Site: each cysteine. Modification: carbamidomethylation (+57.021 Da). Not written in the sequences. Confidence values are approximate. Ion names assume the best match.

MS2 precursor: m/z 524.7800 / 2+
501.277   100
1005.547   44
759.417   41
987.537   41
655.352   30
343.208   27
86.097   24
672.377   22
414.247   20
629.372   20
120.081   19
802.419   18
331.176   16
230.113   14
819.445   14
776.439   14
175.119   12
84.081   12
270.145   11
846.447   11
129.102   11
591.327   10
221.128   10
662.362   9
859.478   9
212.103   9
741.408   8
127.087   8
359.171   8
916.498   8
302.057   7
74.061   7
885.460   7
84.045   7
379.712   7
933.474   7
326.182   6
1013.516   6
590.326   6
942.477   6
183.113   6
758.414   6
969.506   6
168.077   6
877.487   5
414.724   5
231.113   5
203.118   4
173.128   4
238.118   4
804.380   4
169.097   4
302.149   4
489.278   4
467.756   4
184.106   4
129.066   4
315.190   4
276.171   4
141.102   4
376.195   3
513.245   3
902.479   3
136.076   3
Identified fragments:
- y1 +R, 175.119
- y3 +PA, 343.208
- y4 +A, 414.247
- y5 +S, 501.277
- y6 +K(carb), 672.377
- y7 +F, 819.445
- b2 +AG, 129.066
- b3 +T, 230.113
- y3-NH3, 326.182
- y6-NH3, 655.352
- y7-NH3, 802.419
- y8-H2O, 902.479
- b3-H2O, 212.103
- b4-H2O, 359.171
- imm. T, 74.061
- imm. F, 120.081
Call: AGTFK(carb)SAPAR
Probability: 90%
Chemical formula: C45H73N15O14
Calculated mass: 1047.5461 Da
Precursor mass error: -0.7 ppm
Bond coverage: 7 of 9
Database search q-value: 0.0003
Taxon: Pseudomonas aeruginosa
Neutral mass: 1047.545 Da
Residues whose order the peaks leave open: A1-G2, P8-A9

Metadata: The sample derives from Pseudomonas aeruginosa BWHPSA046. Conditions of this sample: strain: PAO1; material: total cell lysate; extract: streptavidin enrichment of desthiobiotin-clicked proteins. Digestion: trypsin. The data come from Q Exactive Plus. Where isotope peaks gave a fragment's charge, it was converted to its singly charged m/z.